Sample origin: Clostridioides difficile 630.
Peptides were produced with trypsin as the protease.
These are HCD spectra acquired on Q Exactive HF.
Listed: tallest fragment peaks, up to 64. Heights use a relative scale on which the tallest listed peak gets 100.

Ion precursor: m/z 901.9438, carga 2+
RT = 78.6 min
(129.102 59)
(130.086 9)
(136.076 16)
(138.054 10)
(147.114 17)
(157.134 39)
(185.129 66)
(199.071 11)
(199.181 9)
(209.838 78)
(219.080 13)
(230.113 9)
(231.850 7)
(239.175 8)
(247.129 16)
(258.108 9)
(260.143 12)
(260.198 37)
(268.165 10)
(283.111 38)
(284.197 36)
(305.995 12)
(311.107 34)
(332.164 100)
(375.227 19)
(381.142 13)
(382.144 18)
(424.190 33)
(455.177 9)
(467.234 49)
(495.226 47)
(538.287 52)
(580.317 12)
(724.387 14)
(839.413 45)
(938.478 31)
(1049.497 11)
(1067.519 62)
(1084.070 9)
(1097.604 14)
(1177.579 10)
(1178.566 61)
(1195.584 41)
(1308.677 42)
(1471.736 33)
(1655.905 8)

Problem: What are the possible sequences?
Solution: LAM(ox)YIQEVDSVYDLK (firm)

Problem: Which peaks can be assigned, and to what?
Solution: y1-18 at 129.102, y1-17 at 130.086, immonium Y at 136.076, y1 at 147.114, a2 at 157.134, b2 at 185.129, int(AM(ox)) at 219.080, int(QE-28) at 230.113, int(QE) at 258.108, y2 at 260.198, b3-64 at 268.165, int(M(ox)Y-28) at 283.111, int(M(ox)Y) at 311.107, b3 at 332.164, y3 at 375.227, int(AM(ox)Y) at 382.144, int(M(ox)YI) at 424.190, a4 at 467.234, b4 at 495.226, y4 at 538.287, y6 at 724.387, y7 at 839.413, y8 at 938.478, y9-18 at 1049.497, y9 at 1067.519, y10-18 at 1177.579, y10-17 at 1178.566, y10 at 1195.584, y11 at 1308.677, y12 at 1471.736

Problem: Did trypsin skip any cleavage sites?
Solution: No.

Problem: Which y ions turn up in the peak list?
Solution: y1, y2, y3, y4, y6, y7, y8, y9, y10, y11 and y12.

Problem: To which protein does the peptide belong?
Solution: Glycine--tRNA ligase alpha subunit (glyQ, Q182B9), residues 164 to 178.

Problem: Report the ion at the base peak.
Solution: The peak at m/z 332.164 comes from b3, that is, the first 3 residues (LAM), charge 1+.